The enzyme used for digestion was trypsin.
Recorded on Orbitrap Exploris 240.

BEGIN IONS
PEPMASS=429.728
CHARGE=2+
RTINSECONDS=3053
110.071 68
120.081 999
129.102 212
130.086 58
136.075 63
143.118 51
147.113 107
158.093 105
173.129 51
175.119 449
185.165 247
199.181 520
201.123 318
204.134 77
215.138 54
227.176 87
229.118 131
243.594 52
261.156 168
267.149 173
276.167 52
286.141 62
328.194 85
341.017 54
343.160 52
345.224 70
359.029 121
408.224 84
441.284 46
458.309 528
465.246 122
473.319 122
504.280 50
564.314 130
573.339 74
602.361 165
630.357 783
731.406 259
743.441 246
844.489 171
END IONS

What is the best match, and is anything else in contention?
{"FFVGFGGK": "confident"}

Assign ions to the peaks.
120.081 (imm(F)); 129.102 (y1-H2O); 130.086 (y1-NH3); 147.113 (y1); 204.134 (y2); 261.156 (y3); 267.149 (a2); 408.224 (y4); 465.246 (y5); 564.314 (y6)
Likely interfering peptide: LVDLLEEGLKR/3 at m/z 428.92, with 175.119 (y1); 473.319 (y4); 602.361 (y5); 731.406 (y6); 844.489 (y7)